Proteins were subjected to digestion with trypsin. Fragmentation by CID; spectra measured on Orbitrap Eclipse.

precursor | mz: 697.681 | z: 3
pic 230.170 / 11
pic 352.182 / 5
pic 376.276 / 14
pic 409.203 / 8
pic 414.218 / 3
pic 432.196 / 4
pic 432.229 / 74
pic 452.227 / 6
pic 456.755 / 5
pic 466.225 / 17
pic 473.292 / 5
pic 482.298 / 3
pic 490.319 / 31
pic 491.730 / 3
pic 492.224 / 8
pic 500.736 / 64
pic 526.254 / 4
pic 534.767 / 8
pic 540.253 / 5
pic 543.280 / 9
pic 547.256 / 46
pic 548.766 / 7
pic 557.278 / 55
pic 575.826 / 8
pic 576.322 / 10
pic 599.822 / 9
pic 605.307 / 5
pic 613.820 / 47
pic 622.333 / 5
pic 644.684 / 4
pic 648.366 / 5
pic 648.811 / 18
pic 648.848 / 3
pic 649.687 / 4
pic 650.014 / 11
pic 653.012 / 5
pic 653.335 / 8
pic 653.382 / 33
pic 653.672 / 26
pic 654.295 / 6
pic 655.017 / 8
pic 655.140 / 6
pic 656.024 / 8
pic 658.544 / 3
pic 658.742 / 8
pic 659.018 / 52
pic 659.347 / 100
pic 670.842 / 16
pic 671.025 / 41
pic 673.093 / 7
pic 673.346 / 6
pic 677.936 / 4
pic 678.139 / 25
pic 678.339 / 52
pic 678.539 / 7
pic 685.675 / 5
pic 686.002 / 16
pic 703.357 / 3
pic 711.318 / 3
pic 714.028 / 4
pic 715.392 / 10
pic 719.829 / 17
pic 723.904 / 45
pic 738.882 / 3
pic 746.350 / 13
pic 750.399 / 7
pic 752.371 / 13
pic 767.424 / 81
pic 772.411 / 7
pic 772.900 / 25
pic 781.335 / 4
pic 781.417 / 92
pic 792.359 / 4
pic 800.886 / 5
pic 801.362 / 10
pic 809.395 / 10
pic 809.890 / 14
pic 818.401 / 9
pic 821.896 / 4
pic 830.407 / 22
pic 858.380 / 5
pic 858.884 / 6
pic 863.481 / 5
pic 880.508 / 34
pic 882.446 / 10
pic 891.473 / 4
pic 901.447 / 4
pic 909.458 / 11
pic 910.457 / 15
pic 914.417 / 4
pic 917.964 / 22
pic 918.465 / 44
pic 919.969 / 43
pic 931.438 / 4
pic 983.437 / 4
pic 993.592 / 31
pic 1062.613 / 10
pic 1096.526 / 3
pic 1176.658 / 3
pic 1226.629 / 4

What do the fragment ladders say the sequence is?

Precursor at m/z 697.681 and 3+, hence neutral mass 2090.021 Da.

y series | from C-terminus | start H2O + H+ (19.018):
y1 376.276: +357.258 = K(+229.16)
y2 490.319: +114.043 = N
y3 653.382: +163.063 = Y
y4 767.424: +114.042 = N
y5 880.508: +113.084 = L/I
y6 993.592: +113.084 = L/I
Between the last y ion and the whole peptide (MH+): 1097.44 = an open gap

Reading from the N-terminal end, the b series starts at a proton (1.007):
b2 432.229: +431.222 = possibly A + M, or D + S, after taking off the terminal +229.16
b3 547.256: +115.027 = D
b4 703.357: +156.101 = R
b6 931.438: +228.081 = possibly M + P, or N + N

Given the precursor mass, the b ion at 931.438 and the y ion at 993.592 break bonds that are 167.01 apart: S(+79.97)

Sequence with mass gaps: <gap 431.222>DR<gap 228.081>S(+79.97)LLNYNK(+229.16). Read L as L or I.

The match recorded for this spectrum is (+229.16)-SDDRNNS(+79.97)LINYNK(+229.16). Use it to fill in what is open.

The gap of 431.222 is (+229.16)-SD, calculated 431.222.
The gap of 228.081 is NN, calculated 228.086.
Its calculated mass is 2090.020 Da, and the precursor gives 2090.021.

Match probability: 99%
Peak labels:
mz,ion
230.170,intact tag
352.182,b4++
376.276,y1+
409.203,b5++
414.218,b2-H2O+
432.229,b2+
466.225,b6++
473.292,y2-NH3+
490.319,y2+
500.736,b7-H3PO4++
547.256,b3+
557.278,b8-H3PO4++
613.820,b9-H3PO4++
653.382,y3+
654.295,b9-NH3++
670.842,b10-H3PO4++
703.357,b4+
711.318,b10-NH3++
719.829,b10++
723.904,y10-H3PO4++
750.399,y4-NH3+
752.371,b11-H3PO4++
767.424,y4+
772.900,y10++
781.417,y11-H3PO4++
792.359,b11-H2O++
801.362,b11++
809.395,b12-H3PO4++
809.890,b12-H3PO4++ isotope
821.896,y11-NH3++
830.407,y11++
858.380,b12++
858.884,b12++ isotope
863.481,y5-NH3+
880.508,y5+
914.417,b6-NH3+
931.438,b6+
993.592,y6+
1062.613,y7-H3PO4+
1176.658,y8-H3PO4+
1226.629,b9-H3PO4+